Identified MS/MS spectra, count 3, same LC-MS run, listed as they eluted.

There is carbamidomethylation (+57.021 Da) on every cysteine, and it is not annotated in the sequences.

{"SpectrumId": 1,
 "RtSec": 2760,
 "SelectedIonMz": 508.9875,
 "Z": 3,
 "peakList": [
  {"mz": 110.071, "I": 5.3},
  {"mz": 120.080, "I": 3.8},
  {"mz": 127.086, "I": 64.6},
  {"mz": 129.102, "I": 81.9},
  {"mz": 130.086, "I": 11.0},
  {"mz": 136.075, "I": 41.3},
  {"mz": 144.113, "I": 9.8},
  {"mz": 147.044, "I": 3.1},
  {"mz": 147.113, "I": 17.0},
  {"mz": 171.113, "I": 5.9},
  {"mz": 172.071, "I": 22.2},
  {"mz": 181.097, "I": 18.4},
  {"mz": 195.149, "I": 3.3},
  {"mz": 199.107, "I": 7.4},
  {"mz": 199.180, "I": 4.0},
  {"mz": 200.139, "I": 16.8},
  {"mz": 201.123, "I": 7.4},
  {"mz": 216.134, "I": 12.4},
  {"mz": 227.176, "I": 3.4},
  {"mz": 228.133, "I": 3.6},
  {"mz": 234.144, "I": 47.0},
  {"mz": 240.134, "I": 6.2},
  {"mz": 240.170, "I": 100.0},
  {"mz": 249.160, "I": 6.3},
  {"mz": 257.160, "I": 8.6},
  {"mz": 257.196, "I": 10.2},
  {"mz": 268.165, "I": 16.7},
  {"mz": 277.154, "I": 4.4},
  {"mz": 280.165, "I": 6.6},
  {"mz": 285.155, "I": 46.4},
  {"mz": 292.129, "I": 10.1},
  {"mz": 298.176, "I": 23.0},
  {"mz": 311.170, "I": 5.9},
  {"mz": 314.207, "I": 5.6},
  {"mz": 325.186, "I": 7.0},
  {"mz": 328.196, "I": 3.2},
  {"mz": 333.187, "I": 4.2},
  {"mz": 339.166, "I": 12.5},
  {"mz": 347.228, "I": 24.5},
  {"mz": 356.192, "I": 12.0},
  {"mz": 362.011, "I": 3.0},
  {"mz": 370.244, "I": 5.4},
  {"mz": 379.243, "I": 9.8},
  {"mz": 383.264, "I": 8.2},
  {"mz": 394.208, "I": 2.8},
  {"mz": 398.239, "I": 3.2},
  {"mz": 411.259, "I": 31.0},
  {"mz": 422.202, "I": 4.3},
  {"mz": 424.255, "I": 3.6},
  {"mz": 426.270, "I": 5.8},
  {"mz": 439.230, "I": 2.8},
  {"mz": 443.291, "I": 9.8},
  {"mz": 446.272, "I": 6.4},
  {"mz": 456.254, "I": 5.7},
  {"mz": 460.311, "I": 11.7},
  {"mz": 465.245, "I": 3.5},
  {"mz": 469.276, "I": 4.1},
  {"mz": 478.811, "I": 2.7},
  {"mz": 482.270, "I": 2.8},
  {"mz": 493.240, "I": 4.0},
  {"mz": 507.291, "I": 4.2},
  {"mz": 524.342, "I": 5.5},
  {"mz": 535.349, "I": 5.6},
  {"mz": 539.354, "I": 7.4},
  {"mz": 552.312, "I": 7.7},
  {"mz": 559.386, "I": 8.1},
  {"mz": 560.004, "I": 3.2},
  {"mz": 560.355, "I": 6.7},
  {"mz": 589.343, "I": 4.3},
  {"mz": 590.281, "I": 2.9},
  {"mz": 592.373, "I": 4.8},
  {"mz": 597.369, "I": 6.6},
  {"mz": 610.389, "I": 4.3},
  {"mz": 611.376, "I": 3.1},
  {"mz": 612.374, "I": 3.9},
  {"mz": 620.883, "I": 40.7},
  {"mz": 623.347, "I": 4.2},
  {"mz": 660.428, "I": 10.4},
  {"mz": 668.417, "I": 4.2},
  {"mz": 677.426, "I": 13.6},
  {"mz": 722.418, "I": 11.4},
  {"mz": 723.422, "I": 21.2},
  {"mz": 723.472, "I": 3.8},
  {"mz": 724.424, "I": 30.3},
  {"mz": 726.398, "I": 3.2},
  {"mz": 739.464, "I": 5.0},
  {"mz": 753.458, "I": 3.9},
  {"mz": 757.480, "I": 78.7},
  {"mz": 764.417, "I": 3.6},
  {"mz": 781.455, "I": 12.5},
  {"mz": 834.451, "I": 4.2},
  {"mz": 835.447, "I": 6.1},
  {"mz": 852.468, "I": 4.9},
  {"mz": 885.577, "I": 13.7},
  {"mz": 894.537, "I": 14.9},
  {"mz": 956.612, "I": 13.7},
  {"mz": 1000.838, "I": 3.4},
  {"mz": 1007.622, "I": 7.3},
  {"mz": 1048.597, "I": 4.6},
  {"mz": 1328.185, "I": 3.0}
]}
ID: (+43.01)-KLGNLAKPTVIISK, very strong
PTMs: carbamylation on the N-terminus
Organism: Homo sapiens
Observed mass: 1523.941 Da
Peak annotations:
129.102	y1-H2O
757.480	y7
234.144	y2
285.155	int LGN
620.883	y12++
411.259	int PTVI
347.228	y3
298.176	int PTV
147.113	y1
268.165	b2-NH3
885.577	y8
956.612	y9
677.426	y13++
216.134	y2-H2O
356.192	int GNLA
460.311	y4
130.086	y1-NH3
660.428	y6
257.196	a2
443.291	y8++
144.113	a1
379.243	y7++
559.386	y5
552.312	b5-NH3
325.186	b3-NH3
280.165	int PTV-H2O
426.270	int KPTV
456.254	b4
535.349	y10++
314.207	int TVI
524.342	int PTVII
739.464	y7-H2O
592.373	y11++
668.417	y13-H2O++
623.347	b6-NH3
612.374	y12-NH3++
424.255	b8-H2O++
398.239	int LGNL
611.376	int PTVIIS
439.230	b4-NH3
478.811	y9++

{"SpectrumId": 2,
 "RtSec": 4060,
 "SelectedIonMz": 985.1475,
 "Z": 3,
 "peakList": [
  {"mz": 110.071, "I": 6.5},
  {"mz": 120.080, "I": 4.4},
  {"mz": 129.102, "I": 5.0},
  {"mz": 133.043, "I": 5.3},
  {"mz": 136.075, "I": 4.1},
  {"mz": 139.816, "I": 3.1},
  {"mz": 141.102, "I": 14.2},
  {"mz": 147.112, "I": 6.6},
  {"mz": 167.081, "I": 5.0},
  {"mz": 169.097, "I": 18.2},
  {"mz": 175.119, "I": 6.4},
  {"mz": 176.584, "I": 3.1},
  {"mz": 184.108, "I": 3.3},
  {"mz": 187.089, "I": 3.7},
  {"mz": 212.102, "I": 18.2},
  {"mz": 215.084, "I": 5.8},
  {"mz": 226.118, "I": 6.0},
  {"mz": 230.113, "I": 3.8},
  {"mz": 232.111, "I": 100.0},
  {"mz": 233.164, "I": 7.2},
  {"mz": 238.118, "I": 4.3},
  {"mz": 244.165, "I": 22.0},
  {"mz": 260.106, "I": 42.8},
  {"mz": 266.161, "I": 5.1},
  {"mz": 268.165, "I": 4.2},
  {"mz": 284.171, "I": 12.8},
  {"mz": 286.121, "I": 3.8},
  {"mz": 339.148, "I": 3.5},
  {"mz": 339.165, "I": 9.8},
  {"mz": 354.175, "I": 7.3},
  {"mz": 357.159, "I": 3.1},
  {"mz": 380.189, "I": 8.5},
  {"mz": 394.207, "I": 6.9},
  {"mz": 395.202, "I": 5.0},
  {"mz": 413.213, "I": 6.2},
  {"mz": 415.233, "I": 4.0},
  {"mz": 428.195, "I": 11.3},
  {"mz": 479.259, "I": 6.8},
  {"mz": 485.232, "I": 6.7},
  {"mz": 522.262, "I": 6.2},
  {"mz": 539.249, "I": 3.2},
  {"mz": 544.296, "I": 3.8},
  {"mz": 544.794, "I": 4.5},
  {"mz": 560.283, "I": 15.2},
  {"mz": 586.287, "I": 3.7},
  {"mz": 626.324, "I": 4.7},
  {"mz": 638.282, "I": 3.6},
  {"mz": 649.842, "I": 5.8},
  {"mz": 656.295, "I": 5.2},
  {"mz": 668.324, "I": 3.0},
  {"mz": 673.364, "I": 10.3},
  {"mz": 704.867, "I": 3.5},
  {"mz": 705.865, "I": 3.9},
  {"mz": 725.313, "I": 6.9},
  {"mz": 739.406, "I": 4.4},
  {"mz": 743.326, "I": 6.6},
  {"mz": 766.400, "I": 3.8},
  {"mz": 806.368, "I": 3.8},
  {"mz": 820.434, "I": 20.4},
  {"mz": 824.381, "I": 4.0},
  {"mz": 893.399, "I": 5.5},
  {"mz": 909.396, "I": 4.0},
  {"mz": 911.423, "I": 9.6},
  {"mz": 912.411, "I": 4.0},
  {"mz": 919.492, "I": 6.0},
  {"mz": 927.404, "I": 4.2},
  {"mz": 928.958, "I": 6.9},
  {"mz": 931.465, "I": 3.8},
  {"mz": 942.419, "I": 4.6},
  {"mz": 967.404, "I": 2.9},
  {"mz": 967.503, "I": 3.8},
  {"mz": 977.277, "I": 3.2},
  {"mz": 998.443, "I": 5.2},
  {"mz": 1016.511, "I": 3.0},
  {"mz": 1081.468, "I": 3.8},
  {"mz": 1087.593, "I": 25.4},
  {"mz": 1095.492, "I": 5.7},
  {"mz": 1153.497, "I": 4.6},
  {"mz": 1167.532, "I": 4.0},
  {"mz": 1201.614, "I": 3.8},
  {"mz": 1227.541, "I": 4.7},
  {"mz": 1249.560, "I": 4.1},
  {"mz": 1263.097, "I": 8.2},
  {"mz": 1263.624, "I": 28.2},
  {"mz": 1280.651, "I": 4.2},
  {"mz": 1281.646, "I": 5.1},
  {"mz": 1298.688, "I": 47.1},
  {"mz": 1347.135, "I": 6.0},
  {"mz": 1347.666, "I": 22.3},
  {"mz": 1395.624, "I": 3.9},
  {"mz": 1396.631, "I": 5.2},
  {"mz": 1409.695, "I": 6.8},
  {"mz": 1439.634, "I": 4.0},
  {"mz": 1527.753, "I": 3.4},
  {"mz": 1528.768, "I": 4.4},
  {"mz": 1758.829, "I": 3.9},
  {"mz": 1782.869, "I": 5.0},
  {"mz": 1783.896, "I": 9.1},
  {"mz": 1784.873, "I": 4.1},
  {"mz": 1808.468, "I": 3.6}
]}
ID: CVPAPGAGASGGTSPSATQ(+0.98)PNPAVFIFEHK, very strong
PTMs: deamidation on Q19
Organism: Homo sapiens
Observed mass: 2952.421 Da
Peak annotations:
232.111	a2
1298.688	y11
260.106	b2
1263.624	y26++
1087.593	y9
1347.666	y28++
820.434	y6
212.102	int PN
169.097	int PA
560.283	y4
141.102	int PA-CO
284.171	y2
428.195	b4
673.364	y5
1783.896	y16
380.189	int PNPA
354.175	int PGAGA
394.207	int PAPGA
479.259	int PNPAV
147.112	y1
110.071	imm(H)
413.213	y3
919.492	y7
226.118	int APG
649.842	y11++
133.043	a1
1281.646	y11-NH3
266.161	y2-H2O
129.102	y1-H2O
395.202	y3-H2O
626.324	int PNPAVF
544.794	y9++ 13C
1528.768	y13
120.080	imm(F)
268.165	int VPA
1249.560	b15-H2O
415.233	int PAVF
1395.624	b29-NH3++
705.865	y12-NH3++
544.296	y9++
1201.614	y10
339.148	b3-H2O
184.108	int PN-CO
357.159	b3

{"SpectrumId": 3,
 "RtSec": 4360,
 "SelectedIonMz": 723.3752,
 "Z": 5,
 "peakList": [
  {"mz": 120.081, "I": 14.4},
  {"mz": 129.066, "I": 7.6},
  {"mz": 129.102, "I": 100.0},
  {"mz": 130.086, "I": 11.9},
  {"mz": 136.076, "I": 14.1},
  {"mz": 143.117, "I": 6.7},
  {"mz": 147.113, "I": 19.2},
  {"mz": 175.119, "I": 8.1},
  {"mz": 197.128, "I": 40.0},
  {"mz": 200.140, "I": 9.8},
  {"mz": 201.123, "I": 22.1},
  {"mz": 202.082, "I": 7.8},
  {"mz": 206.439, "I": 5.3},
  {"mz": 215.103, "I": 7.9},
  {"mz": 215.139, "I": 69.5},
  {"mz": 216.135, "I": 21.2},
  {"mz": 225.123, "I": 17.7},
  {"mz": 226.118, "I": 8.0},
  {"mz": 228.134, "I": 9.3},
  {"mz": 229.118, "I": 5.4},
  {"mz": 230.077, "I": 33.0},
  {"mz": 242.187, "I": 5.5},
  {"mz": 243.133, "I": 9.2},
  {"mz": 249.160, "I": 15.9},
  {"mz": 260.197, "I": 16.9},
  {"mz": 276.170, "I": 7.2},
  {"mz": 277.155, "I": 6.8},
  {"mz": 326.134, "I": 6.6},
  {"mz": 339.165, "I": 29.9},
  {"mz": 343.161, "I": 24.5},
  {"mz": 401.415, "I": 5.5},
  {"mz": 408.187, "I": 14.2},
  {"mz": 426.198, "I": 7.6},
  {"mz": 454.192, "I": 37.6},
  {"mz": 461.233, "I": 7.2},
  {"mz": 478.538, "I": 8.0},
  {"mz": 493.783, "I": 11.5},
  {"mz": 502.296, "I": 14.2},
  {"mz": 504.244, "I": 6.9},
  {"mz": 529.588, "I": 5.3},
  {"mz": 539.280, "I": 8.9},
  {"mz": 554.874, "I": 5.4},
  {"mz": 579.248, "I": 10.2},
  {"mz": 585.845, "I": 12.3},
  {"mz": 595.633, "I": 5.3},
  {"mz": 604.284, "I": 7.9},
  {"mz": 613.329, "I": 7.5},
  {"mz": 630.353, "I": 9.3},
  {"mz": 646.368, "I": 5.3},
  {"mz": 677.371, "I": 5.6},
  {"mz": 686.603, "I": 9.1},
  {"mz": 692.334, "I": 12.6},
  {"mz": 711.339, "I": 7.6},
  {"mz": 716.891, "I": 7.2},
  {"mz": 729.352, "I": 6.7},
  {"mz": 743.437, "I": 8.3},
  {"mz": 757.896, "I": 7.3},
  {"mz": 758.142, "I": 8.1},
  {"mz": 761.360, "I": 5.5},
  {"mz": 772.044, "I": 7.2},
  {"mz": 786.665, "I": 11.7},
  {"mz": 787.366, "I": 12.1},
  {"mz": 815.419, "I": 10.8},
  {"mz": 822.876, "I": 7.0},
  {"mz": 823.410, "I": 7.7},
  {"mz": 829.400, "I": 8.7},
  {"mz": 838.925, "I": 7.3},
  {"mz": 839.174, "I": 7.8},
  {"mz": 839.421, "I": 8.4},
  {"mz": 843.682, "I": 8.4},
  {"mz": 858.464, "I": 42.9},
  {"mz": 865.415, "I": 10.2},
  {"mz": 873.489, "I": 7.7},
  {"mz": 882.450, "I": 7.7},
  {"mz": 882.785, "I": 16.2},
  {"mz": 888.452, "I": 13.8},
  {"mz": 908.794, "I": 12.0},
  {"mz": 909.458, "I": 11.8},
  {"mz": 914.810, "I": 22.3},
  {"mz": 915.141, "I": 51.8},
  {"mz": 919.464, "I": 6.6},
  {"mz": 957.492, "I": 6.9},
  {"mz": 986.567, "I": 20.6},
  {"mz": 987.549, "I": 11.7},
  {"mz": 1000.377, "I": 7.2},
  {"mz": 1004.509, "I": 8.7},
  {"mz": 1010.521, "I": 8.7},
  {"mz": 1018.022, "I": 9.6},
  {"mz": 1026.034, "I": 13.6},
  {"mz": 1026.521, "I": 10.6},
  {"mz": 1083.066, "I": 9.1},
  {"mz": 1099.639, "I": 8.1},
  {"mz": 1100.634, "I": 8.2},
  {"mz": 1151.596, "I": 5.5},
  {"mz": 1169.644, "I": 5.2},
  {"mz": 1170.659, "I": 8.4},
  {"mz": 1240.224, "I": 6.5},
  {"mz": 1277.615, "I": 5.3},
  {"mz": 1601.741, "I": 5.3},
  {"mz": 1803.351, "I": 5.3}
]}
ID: ELNDIASKPSQEHIFKVEDFDALKDIQNQLK, very strong
PTMs: none
Organism: Homo sapiens
Observed mass: 3611.840 Da
Peak annotations:
129.102	y1-H2O
215.139	a2
915.141	y23+++ 13C
858.464	y7
454.192	b4-H2O
339.165	b3-H2O
343.161	int LND
914.810	y23+++
986.567	y8
147.113	y1
225.123	b2-H2O
260.197	y2
882.785	y22+++ 13C
120.081	imm(F)
502.296	y4
888.452	y15++
1026.034	y17++
692.334	int PSQEHI
585.845	y10++
130.086	y1-NH3
493.783	y8++
579.248	int PSQEH
630.353	y5
243.133	b2
839.421	y14++ 13C
743.437	y6
1100.634	y9 13C
1099.639	y9
882.450	y22+++
613.329	b16+++
838.925	y14++
716.891	y12++
957.492	b25+++
919.464	b16++
242.187	y2-H2O

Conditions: Source species: Homo sapiens. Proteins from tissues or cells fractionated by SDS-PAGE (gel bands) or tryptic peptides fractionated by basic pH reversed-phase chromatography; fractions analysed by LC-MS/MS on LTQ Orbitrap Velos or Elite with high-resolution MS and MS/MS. Recorded for this sample: clinical group: histologically normal; time: adult; material: spinal cord; extract: basic reversed-phase peptide fractionation; method: basic reversed-phase fractionation, LTQ Orbitrap Elite; fraction: 19. Proteins were subjected to digestion with trypsin. Fragmentation mode: HCD.